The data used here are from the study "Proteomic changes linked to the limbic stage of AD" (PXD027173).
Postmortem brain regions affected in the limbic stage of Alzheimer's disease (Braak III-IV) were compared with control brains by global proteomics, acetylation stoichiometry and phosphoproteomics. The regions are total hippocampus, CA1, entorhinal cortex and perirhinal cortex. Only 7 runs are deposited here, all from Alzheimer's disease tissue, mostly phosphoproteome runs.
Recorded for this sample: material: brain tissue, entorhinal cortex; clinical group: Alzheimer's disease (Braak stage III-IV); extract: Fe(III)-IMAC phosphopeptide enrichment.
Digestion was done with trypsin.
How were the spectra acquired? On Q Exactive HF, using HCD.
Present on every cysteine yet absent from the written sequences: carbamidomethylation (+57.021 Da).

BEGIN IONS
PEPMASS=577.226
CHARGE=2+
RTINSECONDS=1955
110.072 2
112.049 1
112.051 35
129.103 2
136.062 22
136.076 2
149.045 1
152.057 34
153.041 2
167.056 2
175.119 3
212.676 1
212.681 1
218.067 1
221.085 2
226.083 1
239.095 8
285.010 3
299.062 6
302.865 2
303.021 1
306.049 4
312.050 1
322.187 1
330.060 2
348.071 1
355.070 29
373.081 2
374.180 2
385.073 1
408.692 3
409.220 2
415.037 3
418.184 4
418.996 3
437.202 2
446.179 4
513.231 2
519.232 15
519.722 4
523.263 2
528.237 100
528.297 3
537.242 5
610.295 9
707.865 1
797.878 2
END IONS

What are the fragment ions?
| m/z | ion |
|---|---|
| 110.072 | Imm-H |
| 175.119 | y1 |
| 322.187 | y2 |
| 374.180 | y6^2 |
| 408.692 | y7-H3PO4^2 |
| 409.220 | y3 |
| 437.202 | y8-H3PO4^2 |
| 446.179 | b5-H3PO4 |
| 523.263 | y4 |
| 528.237 | precursor-H3PO4^2 |
| 610.295 | y5 |

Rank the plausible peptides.
1. (-17.03)-QAGS(+79.97)HSNSFR	almost certain, 99%

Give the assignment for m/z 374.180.
m/z 374.180 represents y6^2, namely the last 6 residues (HSNSFR), charge 2+.

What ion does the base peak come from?
The ion observed at m/z 528.237 is precursor-H3PO4^2. It represents the whole peptide after loss of phosphoric acid.

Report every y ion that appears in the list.
y1, y2, y3, y4, y5 and y6.